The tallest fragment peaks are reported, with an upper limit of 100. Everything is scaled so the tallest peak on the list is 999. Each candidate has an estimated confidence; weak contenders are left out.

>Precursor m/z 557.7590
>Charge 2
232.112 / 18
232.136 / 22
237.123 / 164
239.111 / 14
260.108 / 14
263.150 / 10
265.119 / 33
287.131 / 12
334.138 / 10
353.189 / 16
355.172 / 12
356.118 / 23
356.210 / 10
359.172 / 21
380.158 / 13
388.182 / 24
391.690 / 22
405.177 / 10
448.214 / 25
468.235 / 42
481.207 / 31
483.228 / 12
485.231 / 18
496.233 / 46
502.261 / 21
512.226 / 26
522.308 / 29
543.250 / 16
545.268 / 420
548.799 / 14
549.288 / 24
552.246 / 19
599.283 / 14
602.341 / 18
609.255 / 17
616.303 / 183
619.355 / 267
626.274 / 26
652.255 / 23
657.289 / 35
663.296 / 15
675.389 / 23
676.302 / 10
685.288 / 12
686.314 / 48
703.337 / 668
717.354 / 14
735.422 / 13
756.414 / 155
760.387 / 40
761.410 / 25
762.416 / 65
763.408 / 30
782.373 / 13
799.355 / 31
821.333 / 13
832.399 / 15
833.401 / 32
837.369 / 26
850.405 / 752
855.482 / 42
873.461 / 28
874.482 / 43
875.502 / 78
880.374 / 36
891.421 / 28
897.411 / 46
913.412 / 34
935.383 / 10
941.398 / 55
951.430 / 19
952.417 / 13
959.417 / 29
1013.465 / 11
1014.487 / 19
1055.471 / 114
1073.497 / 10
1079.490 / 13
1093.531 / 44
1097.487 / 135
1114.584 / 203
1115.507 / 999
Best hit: TYFSAPTN(deam)GR
Posterior probability: 90%
Runners-up: none close
Modified residues: deamidation on N8; Calculated mass: 1113.5091 Da; Error: -5.1 ppm; Intensity explained: 41%; Bond coverage: 6 of 9; Observed mass: 1113.503 Da
Fragment assignments: {"y8+": 850.41, "y7+": 703.34, "y5+": 545.27, "y6+": 616.30, "a2+": 237.12, "y7-NH3+": 686.31, "b2+": 265.12, "b4-H2O+": 481.21, "y4+": 448.21, "b5-H2O+": 552.25, "y8-H2O+": 832.40, "y6-NH3+": 599.28, "y9+": 1013.47}

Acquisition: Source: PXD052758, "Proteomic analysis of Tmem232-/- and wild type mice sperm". The biological material was derived from Mus musculus. Experimental condition: material: sperm from caudal epididymis; time: 8 weeks old; multiplexed genotypes: Tmem232 knockout and wild type. Protein cleavage by trypsin. Acquisition was done on timsTOF Pro. The peak lists were processed by MaxQuant, which moves fragments of known charge to their 1+ m/z.